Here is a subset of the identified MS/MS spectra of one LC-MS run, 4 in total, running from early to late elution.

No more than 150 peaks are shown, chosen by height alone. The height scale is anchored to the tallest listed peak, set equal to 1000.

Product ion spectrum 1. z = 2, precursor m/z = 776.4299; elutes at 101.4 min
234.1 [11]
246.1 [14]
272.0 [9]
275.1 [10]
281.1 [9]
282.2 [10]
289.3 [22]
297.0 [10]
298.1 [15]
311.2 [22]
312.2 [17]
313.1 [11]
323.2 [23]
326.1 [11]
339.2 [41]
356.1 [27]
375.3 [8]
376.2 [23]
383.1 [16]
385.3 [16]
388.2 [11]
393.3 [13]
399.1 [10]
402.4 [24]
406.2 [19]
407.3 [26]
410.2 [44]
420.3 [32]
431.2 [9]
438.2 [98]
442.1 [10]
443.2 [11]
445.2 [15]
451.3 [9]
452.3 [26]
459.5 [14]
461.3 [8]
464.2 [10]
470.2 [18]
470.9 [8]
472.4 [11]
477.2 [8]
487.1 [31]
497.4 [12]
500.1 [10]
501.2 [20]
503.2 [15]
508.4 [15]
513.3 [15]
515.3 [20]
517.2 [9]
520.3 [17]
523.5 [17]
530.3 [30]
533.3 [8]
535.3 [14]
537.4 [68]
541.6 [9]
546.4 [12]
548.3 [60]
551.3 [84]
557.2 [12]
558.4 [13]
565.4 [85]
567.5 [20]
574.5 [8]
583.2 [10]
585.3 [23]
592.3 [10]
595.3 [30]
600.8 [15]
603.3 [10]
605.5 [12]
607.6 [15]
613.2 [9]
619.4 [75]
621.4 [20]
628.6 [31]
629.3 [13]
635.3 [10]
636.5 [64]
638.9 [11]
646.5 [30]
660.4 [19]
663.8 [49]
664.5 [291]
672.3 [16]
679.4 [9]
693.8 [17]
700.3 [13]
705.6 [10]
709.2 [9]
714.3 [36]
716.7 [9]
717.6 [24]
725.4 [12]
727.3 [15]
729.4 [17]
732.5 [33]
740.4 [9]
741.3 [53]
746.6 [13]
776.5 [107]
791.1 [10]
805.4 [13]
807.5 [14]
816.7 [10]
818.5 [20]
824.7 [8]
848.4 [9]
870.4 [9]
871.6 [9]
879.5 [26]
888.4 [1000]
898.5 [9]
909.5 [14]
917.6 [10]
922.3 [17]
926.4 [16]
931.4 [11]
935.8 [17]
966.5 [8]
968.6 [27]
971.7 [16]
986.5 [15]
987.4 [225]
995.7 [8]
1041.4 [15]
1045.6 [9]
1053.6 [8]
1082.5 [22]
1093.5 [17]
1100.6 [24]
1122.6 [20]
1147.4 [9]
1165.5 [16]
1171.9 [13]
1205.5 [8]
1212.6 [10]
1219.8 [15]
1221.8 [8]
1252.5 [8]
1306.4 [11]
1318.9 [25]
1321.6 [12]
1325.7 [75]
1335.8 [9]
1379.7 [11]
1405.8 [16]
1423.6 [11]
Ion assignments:
420.3: y4
548.3: y5
888.4: y8
987.4: y9
1100.6: y10
1325.7: y13
452.3: b5
565.4: b6
664.5: b7
530.3: y5-H2O
1082.5: y10-H2O
646.5: b7-H2O
537.4: a6
636.5: a7
Peptide call: LIGPALVPQDQSDAK (99%)
Mods: none; Cleavages seen: 6 of 14

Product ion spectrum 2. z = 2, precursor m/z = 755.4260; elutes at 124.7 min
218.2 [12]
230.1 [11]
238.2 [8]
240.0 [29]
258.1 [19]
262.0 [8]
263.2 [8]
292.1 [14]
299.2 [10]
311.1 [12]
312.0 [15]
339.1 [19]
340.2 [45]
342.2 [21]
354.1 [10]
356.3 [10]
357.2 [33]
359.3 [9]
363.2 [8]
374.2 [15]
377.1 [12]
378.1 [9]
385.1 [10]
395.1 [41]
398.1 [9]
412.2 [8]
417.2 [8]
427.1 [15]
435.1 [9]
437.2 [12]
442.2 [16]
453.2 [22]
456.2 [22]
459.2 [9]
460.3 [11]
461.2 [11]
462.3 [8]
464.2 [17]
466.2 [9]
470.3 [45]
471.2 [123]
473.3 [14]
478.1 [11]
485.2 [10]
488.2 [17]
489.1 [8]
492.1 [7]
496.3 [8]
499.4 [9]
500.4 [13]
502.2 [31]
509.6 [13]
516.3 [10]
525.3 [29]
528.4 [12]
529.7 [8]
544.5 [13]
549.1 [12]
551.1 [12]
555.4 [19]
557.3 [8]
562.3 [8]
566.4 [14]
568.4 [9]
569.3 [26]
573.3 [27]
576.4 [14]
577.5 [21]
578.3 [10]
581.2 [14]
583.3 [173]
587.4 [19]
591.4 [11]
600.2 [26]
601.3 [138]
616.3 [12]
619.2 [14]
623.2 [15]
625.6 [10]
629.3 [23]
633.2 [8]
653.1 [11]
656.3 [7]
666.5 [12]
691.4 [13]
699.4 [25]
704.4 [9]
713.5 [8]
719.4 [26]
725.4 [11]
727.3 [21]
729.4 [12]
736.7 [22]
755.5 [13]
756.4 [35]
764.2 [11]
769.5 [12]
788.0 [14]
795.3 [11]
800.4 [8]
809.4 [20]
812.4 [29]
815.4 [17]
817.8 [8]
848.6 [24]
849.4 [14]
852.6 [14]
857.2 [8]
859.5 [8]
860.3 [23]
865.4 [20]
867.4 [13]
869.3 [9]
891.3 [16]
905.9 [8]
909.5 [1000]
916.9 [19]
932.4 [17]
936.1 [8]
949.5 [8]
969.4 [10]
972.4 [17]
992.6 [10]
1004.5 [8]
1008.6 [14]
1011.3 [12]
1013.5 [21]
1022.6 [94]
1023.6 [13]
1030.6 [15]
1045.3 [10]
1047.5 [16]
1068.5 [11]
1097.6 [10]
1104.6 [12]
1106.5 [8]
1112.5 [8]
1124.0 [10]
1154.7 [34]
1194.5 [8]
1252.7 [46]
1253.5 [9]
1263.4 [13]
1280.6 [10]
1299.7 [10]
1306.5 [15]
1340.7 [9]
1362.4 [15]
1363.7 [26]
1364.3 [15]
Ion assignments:
456.2: y4
812.4: y8
909.5: y9
1022.6: y10
577.5: y11 2+
1252.7: y12
357.2: b3
601.3: b5
342.2: y3-NH3
240.0: b2-H2O
340.2: b3-NH3
470.3: b4-H2O
471.2: b4-NH3
583.3: b5-H2O
573.3: a5
1023.6: y10 13C
Peptide call: QEVMLPPGTTPVLK (99%)
Mods: none; Cleavages seen: 6 of 13

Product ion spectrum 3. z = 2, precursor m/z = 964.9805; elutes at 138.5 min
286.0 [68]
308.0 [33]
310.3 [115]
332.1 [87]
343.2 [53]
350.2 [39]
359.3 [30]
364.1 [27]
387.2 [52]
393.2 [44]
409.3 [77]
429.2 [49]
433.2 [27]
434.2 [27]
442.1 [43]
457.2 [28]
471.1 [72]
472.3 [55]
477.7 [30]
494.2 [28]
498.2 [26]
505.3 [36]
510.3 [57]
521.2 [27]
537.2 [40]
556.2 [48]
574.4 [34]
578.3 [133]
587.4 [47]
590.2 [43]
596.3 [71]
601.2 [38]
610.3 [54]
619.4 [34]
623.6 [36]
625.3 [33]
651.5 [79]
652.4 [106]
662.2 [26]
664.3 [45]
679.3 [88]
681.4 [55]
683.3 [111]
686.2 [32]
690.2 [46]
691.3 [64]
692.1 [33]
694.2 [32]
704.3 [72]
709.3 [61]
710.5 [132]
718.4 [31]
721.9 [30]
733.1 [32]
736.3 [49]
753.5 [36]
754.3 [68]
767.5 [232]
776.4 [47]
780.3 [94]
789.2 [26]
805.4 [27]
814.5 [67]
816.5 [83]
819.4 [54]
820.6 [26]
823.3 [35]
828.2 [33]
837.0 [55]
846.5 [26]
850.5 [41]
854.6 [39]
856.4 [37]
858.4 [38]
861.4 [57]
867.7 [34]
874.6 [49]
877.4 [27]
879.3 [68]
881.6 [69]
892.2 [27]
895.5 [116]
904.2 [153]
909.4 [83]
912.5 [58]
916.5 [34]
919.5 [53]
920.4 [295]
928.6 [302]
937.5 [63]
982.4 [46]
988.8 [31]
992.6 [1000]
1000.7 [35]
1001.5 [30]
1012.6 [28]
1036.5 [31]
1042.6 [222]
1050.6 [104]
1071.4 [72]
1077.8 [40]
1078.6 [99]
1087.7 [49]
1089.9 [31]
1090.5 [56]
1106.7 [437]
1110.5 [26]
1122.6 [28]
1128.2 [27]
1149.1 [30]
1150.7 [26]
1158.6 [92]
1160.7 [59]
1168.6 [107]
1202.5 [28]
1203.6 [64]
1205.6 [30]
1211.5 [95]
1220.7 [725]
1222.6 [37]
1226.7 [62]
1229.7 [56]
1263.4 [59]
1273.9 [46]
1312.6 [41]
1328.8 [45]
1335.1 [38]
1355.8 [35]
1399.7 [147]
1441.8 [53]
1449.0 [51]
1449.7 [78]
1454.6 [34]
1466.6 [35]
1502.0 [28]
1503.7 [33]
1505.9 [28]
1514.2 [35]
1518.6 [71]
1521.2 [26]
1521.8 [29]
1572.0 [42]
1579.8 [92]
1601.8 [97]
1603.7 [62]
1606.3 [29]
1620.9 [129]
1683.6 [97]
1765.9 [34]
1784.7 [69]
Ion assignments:
310.3: y2
409.3: y3
510.3: y4
710.5: y6
767.5: y7
895.5: y8
992.6: y9
1106.7: y10
1220.7: y11
1579.8: y14
350.2: b3
596.3: b5
709.3: b6
823.3: b7
937.5: b8
332.1: b3-H2O
578.3: b5-H2O
691.3: b6-H2O
805.4: b7-H2O
919.5: b8-H2O
920.4: b8-NH3
1202.5: b11-NH3
1601.8: b15-H2O
1765.9: b16-NH3
681.4: a6
909.4: a8
Peptide call: SYVMDINNPQGSLTVYK (99%)
Mods: none; Cleavages seen: 11 of 16

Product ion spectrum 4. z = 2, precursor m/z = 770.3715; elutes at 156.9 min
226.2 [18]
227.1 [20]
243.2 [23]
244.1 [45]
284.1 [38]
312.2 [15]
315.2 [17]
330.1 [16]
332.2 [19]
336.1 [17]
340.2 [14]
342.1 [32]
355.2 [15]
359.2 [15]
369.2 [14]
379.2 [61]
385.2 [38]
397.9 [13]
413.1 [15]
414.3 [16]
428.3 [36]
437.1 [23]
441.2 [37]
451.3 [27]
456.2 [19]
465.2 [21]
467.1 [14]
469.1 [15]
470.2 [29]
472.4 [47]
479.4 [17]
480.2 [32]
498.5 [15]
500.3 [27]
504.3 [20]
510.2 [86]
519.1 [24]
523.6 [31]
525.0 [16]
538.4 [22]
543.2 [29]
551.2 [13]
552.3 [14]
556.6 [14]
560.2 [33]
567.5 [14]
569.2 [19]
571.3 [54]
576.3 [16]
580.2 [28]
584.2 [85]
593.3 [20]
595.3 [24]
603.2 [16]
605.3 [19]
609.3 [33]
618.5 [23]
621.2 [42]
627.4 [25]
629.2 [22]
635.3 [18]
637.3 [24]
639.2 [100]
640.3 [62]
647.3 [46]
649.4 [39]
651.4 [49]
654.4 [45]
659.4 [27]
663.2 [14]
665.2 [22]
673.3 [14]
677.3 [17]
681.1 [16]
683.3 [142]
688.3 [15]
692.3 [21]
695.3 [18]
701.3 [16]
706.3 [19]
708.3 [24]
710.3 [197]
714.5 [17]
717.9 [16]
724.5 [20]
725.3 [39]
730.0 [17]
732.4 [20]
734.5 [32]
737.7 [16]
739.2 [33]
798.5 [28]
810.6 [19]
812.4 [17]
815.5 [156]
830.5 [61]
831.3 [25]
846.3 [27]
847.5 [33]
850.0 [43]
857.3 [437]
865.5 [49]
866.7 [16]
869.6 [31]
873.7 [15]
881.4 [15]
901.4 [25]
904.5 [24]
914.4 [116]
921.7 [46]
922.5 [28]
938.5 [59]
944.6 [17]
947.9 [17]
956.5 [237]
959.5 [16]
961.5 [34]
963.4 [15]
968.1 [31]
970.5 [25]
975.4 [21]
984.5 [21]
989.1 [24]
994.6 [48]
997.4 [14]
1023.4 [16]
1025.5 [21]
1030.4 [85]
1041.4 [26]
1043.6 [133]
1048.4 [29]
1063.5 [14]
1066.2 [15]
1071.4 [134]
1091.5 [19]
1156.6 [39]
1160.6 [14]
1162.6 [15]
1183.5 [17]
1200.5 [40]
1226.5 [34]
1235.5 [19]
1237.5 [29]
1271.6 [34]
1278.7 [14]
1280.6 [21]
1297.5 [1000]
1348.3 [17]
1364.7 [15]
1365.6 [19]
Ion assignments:
379.2: y3
510.2: y4
639.2: y5
710.3: y6
857.3: y7
956.5: y8
1071.4: y9
1200.5: y10
1297.5: y11
243.2: b3
584.2: b6
683.3: b7
830.5: b8
901.4: b9
1030.4: b10
621.2: y5-H2O
692.3: y6-H2O
938.5: y8-H2O
665.2: b7-H2O
441.2: a5
831.3: b8 13C
Peptide call: GGKPEDVFAEMFGR (99%)
Mods: none; Cleavages seen: 9 of 13

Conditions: Sample from Leishmania donovani. Deep proteome profiling of Leishmania donovani HU3 promastigotes used for proteogenomic re-annotation of the genome, including new protein-coding genes, N-terminal extensions and post-translational modifications. A single cultured sample was digested by different procedures (S-Trap or in-gel, trypsin or chymotrypsin) and analysed by LC-MS/MS; there are no experimental groups. Protease used: trypsin. MS/MS acquired on LTQ Orbitrap Velos. Expect fragment mass errors of up to 0.5 m/z.